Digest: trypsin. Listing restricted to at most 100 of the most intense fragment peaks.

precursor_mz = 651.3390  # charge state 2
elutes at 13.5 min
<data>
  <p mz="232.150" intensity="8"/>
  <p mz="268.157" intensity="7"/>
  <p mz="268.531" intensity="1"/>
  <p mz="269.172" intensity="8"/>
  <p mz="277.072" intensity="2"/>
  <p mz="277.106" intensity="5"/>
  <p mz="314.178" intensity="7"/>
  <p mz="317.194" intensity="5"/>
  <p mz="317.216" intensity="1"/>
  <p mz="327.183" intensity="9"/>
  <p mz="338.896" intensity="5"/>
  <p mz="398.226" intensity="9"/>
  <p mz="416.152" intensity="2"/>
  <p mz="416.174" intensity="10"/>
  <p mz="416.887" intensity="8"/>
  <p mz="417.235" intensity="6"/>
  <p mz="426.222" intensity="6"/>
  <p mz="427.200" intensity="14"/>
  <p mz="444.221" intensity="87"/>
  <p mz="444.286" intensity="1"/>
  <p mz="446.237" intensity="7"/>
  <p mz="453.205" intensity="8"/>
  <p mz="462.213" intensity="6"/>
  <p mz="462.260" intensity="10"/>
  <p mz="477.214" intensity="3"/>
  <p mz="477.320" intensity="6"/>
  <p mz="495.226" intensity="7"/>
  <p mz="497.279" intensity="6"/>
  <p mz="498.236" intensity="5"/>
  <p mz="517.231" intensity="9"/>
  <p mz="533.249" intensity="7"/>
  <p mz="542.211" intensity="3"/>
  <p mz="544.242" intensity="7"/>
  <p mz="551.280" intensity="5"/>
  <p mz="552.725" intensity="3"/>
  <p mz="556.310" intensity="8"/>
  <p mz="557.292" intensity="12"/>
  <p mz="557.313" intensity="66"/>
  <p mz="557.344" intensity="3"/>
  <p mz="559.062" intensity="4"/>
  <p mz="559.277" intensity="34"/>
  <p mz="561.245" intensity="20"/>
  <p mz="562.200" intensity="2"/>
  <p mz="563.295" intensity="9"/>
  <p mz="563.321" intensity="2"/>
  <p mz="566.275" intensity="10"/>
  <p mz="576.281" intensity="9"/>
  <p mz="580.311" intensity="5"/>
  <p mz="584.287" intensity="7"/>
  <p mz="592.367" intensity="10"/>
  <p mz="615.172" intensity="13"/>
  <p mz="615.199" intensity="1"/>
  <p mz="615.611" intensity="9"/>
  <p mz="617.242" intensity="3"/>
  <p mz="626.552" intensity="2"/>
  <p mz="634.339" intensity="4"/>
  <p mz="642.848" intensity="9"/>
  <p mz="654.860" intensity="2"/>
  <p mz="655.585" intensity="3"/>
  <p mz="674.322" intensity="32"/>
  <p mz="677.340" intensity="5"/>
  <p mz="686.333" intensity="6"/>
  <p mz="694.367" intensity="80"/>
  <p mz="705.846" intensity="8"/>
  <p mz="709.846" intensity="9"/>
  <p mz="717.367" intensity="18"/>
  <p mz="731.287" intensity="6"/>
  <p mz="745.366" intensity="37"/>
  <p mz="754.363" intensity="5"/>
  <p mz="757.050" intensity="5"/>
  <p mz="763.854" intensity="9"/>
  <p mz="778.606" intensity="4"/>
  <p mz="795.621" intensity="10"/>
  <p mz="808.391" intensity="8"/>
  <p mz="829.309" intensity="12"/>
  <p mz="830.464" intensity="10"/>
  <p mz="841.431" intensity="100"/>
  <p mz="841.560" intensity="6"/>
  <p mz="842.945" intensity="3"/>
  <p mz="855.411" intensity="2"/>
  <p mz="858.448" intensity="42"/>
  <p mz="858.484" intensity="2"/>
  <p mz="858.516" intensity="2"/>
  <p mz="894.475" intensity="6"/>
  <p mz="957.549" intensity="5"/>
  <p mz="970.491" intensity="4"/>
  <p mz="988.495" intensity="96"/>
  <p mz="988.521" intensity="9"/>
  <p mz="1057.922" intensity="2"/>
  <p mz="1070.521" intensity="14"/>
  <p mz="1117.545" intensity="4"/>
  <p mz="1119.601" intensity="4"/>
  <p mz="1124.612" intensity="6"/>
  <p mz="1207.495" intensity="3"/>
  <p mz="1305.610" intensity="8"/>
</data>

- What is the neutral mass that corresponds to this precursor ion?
  Take the m/z, subtract 1.00728, multiply what remains by 2, and you get 1300.663 Da.

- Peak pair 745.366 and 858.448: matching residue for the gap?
  They sit 113.082 apart, and that matches leucine or isoleucine (L/I) (residue mass 113.084).

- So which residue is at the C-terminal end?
  Arginine, R.

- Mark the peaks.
  444.221 y4, 557.313 y5, 694.367 y6, 841.431 y7, 988.495 y8, 1117.545 y9, 559.277 y9^2, 745.366 b6, 858.448 b7, 1070.521 b9, 427.200 y4-NH3, 677.340 y6-NH3, 970.491 y8-H2O, 717.367 a6, 561.245 int(EFFH)

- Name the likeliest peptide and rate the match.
  ALEFFHLPDGR
P(correct): 99%